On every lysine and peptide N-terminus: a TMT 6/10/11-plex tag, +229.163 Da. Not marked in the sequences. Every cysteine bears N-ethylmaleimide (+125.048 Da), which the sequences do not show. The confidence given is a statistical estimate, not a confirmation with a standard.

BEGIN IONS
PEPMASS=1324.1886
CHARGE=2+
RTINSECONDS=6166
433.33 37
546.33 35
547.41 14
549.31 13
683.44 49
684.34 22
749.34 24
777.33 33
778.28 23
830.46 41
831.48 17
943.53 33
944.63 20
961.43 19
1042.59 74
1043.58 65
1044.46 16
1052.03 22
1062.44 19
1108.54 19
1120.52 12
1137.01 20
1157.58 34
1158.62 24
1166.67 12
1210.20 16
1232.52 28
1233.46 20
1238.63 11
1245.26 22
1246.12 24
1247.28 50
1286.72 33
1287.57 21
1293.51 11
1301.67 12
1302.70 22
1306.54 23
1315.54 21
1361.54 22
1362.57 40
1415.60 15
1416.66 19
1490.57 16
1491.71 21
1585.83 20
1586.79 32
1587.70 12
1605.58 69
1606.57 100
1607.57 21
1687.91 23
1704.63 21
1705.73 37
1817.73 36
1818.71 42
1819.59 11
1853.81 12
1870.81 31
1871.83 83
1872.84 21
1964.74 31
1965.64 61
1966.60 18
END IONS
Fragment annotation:
- 1042.59: y7
- 1605.58: b12
- 683.44: y4
- 1818.71: b14 iso1
- 830.46: y5
- 433.33: y2
- 1817.73: b14
- 546.33: y3
- 1157.58: y8
- 777.33: b4
- 1286.72: y9
- 943.53: y6
- 1870.81: y15
- 1964.74: b15
- 1232.52: b9
- 1158.62: y8 iso1
- 749.34: a4
- 1361.54: b10
- 684.34: y4 iso1
- 1704.63: b13
- 1287.57: y9 iso1
- 1585.83: y12
- 944.63: y6 iso1
- 1233.46: b9 iso1
- 961.43: b6
- 1062.44: b7
- 831.48: y5 iso1
- 1490.57: b11
- 1415.60: y10
- 547.41: y3 iso1
- 549.31: b3
Putative peptide: SMTCPSTGLEEDVLFHIGK, firm
Modified residues: only the fixed ones | Formula: C111[13C]8H189N25[15N]2O36S2 | Calculated monoisotopic mass: 2646.3439 Da | Explained intensity: 50% | Protein's organism: Mus musculus | Stretches of unproven order: S1-T3, P5-S6, G8-L9, G18-K19

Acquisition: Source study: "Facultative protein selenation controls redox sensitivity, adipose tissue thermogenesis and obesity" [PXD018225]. In terms of species, the sample is from Mus musculus. Protease used: trypsin. MS/MS on LTQ Orbitrap Velos, fragmentation by CID. Fragments were measured at unit resolution, so match them within 0.5 m/z.